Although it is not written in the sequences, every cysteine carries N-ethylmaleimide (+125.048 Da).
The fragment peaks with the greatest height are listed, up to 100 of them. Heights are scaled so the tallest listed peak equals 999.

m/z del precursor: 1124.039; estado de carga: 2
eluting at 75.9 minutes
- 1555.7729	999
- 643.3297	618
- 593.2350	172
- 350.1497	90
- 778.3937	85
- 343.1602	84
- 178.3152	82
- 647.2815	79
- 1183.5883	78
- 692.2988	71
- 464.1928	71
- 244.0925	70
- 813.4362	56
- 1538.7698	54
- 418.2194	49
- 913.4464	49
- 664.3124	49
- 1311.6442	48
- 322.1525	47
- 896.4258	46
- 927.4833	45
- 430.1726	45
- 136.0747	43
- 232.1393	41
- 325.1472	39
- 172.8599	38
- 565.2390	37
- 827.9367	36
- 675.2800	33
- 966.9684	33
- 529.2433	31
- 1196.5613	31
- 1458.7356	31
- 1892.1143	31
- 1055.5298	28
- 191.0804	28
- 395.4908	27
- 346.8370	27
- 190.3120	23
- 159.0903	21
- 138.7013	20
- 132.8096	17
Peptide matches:
- YWNEVPFQQQNGIPGAWGR, almost certain
Formula: C104H143N29O28 | Calculated monoisotopic mass: 2246.0657 Da | Intensity explained: 84% | Backbone bonds with an ion: 13 of 18 | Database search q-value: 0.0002 | Neutral mass: 2246.063 Da | Residues the ladder does not order: Y1-W2, G12-I13, P14-A16, G18-R19
Labelled peaks: 1555.7729 y14, 643.3297 y6, 593.2350 b4, 350.1497 b2, 778.3937 y14 2+, 343.1602 internal NEV, 1183.5883 y11, 692.2988 b5, 464.1928 b3, 244.0925 internal NE, 813.4362 y8, 1538.7698 y14-NH3, 418.2194 y3, 664.3124 a5, 1311.6442 y12, 322.1525 a2, 927.4833 y9, 430.1726 internal WNE, 136.0747 immonium Y, 232.1393 y2, 565.2390 a4, 827.9367 y15 2+, 675.2800 b5-NH3, 529.2433 y5-NH3, 1458.7356 y13, 1055.5298 y10, 159.0903 immonium W

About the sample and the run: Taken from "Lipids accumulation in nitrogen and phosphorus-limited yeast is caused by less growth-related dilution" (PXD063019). Organisms in this study: Yarrowia lipolytica and Rhodotorula toruloides. The enzyme used for digestion was trypsin. Which fragmentation method? HCD.